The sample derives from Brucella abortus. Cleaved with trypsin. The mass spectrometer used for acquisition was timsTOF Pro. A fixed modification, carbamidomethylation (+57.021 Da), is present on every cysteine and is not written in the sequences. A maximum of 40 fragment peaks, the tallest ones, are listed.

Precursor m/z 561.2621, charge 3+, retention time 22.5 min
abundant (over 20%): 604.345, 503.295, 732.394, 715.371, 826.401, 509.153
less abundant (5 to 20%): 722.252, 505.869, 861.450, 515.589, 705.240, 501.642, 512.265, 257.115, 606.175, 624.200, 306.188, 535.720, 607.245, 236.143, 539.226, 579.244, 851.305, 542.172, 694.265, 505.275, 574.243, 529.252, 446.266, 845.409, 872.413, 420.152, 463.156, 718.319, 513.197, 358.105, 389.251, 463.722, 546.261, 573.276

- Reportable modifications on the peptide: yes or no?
  Negative.

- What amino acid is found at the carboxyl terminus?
  It is arginine (R).

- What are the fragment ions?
  389.251 (y(3)) | 446.266 (y(4)) | 503.295 (y(5)) | 509.153 (internal DDYD) | 579.244 (a(5)) | 604.345 (y(6)) | 607.245 (b(5)) | 694.265 (a(6)) | 705.240 (b(6)-NH3) | 715.371 (y(7)-NH3) | 722.252 (b(6)) | 732.394 (y(7)) | 861.450 (y(8))

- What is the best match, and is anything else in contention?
  VNDDYDVEQTGGTIR
Confidence: 99%

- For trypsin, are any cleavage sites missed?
  There are none.

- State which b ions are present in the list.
  b5 and b6.

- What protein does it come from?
  Outer membrane protein assembly factor BamA (bamA, Q57CY5), residues 512 to 526.